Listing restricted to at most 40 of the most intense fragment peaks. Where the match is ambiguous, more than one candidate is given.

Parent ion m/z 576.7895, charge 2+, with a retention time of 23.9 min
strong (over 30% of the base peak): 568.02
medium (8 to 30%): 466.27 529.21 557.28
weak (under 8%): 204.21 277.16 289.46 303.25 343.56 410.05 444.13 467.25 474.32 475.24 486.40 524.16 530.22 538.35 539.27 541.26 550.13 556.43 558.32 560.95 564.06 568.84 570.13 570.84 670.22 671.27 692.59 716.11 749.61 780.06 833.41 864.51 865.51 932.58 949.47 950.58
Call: QC[+57.0215]DGIIYVGK
Estimated probability: 0.99
Formula: C50H81N13O16S
Calculated monoisotopic mass: 1151.5645 Da
Cleavages seen: 4 of 9
Marked peaks: 568.02 precursor-H2O++ | 557.28 b5-NH3 | 466.27 y4 | 303.25 y3 | 558.32 b5-NH3 iso1 | 204.21 y2 | 864.51 y8 | 444.13 b4-NH3 | 833.41 b7-NH3 | 865.51 y8 iso1 | 949.47 b8

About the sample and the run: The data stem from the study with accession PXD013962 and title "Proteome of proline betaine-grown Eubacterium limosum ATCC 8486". Sample source (organism): Eubacterium limosum. Conditions of this sample: strain: ATCC 8486; material: cells; medium: defined medium with 50 mM proline betaine; treatment: growth substrate proline betaine. The proteins had been digested by trypsin. Source instrument: Orbitrap Fusion. Low-resolution MS/MS; allow 0.5 m/z on fragment masses.